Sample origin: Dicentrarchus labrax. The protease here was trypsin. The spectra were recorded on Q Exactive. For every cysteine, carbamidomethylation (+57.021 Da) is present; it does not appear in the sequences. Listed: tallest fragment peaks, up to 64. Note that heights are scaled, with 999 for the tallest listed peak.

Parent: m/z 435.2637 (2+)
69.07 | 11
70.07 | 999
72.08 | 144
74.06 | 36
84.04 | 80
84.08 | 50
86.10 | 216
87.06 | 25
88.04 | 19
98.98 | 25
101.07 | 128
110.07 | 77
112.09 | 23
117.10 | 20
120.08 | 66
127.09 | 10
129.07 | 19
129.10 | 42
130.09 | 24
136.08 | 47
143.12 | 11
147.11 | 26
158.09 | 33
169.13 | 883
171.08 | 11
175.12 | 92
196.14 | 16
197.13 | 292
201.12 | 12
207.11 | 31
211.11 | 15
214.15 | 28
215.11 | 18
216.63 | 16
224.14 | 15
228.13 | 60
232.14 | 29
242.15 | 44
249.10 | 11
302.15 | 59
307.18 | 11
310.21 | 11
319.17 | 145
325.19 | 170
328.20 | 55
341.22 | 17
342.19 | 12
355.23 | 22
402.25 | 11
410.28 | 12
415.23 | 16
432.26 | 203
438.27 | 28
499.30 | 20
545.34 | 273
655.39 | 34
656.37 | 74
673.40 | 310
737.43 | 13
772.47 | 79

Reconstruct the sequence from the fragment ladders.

Neutral precursor mass: 868.513 Da, from m/z 435.2637 at charge 2+.

Take water plus a proton (19.018) as the start and read the y series from the C-terminus:
y1 175.12: +156.10 = R
y2 232.14: +57.02 = G
y3 319.17: +87.03 = S
y4 432.26: +113.09 = L/I
y5 545.34: +113.08 = L/I
y6 673.40: +128.06 = Q
y7 772.47: +99.07 = V
Final y -> MH+: 97.05 = P

b fragments, read from the N-terminus, starting with one proton (1.007):
b2 197.13: +196.12 = maybe P + V; order not shown
b3 325.19: +128.06 = Q
b4 438.27: +113.08 = L/I

Matched to PVQLISGR, 868.513 Da calc. The mass differences alone cannot distinguish L from I.

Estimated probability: 0.99
Peak identities: 70.07 = Imm-P, 72.08 = Imm-V, 84.04 = Imm-Q-NH3, 86.10 = Imm-L/I, 101.07 = Imm-Q, 112.09 = Imm-R-NH3, 158.09 = y1-NH3, 169.13 = a2, 175.12 = y1, 197.13 = b2, 201.12 = int IS, 214.15 = int QL-CO, 215.11 = y2-NH3, 216.63 = y4(2+), 228.13 = int VQ, 232.14 = y2, 242.15 = int QL, 302.15 = y3-NH3, 307.18 = b3-H2O, 319.17 = y3, 325.19 = b3, 328.20 = y6-H2O(2+), 341.22 = int VQL, 355.23 = int QLI, 410.28 = a4, 415.23 = y4-NH3, 432.26 = y4, 438.27 = b4, 545.34 = y5, 655.39 = y6-H2O, 656.37 = y6-NH3, 673.40 = y6, 772.47 = y7